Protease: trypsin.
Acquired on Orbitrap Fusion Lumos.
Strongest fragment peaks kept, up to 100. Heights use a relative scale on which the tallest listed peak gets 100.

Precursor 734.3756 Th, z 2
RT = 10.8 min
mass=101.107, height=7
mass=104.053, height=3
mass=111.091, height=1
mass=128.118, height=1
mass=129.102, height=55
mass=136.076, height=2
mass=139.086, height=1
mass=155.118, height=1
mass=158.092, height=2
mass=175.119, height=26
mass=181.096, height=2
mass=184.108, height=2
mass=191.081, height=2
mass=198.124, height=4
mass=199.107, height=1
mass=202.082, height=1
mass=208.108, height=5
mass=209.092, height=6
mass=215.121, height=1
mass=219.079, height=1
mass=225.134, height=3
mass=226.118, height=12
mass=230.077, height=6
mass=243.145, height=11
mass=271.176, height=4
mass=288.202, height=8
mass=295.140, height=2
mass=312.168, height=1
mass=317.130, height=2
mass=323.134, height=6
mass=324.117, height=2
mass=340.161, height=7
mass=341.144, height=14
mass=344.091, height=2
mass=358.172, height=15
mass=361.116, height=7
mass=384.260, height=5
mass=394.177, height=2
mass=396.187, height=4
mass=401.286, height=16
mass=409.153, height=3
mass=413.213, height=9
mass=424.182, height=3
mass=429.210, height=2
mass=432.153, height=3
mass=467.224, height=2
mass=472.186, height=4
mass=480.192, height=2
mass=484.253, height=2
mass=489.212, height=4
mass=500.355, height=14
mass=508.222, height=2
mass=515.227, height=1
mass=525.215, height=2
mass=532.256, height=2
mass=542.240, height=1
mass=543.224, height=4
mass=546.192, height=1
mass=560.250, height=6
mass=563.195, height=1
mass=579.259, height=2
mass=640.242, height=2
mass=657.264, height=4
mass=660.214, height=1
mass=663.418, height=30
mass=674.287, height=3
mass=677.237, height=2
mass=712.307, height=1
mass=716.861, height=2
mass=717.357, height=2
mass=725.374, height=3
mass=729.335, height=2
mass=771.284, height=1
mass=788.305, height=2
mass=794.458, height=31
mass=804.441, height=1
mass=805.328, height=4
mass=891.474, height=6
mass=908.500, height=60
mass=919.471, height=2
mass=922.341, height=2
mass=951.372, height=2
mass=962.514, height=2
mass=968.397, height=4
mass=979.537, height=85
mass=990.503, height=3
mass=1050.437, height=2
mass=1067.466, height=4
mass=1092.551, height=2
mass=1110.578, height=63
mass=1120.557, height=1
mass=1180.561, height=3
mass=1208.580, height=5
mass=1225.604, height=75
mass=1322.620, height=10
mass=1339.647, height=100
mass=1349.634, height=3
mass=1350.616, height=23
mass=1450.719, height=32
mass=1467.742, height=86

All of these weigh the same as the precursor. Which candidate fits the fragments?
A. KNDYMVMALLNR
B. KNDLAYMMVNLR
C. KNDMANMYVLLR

C, i.e. KNDMANMYVLLR. b and y ions matched: 6 for A, 8 for B and 19 for C.

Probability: 99%
Peak labels: y11 1339.647 | precursor 1467.742 | y8 979.537 | y10 1225.604 | y9 1110.578 | y7 908.500 | y6 794.458 | y5 663.418 | y1 175.119 | y3 401.286 | b3 358.172 | y4 500.355 | b3-17 341.144 | b2-17 226.118 | b2 243.145 | y11-17 1322.620 | y2 288.202 | a1 101.107 | b3-18 340.161 | int NDM 361.116 | int ND 230.077 | y7-17 891.474 | b5 560.250 | y10-17 1208.580 | y3-17 384.260 | b9 1067.466 | y2-17 271.176 | b5-17 543.224 | b8 968.397 | b6-17 657.264 | b7 805.328 | b4-17 472.186 | b4 489.212 | precursor-18^2 725.374 | int NDMA 432.153 | int NMY 409.153 | b2-18 225.134 | immonium M 104.053 | b6 674.287 | y8-17 962.514 | b8-17 951.372 | a5 532.256 | b7-17 788.305 | int NMYV 508.222 | int MAN 317.130 | immonium Y 136.076 | y1-17 158.092 | b9-17 1050.437 | int MYV 394.177 | int ANMY 480.192 | int ND-28 202.082 | b5-18 542.240